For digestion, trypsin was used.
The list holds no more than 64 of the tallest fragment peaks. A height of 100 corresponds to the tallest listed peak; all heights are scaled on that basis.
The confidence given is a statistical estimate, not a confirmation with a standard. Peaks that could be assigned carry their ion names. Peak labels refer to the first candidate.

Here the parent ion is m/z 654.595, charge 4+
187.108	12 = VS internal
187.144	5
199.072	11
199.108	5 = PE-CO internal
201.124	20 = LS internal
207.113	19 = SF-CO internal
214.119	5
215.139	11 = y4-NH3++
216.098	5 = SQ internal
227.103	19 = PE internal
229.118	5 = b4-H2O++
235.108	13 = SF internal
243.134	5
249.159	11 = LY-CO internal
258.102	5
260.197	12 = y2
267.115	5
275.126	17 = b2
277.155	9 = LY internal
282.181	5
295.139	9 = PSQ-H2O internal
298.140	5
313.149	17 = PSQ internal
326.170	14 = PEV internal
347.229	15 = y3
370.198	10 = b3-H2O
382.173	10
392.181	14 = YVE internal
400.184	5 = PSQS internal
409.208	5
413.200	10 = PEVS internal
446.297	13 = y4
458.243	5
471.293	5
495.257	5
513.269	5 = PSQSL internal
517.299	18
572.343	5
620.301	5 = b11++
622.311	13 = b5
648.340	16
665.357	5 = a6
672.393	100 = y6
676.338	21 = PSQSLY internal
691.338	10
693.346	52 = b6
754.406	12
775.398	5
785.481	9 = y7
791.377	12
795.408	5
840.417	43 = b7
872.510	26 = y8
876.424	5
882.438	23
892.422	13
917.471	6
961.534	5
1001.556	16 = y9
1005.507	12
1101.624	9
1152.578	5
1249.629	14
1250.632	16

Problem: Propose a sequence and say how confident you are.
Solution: HHLSFAFPSQSLYVESLPEVSLK
Est. probability: 99%
Alternative assignments: none found

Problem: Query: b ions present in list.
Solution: b2, b5, b6, b7 and b11.

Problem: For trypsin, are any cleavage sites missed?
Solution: Zero missed sites.

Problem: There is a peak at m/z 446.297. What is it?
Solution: The peak at m/z 446.297 is y4: the last 4 residues (VSLK), charge 1+.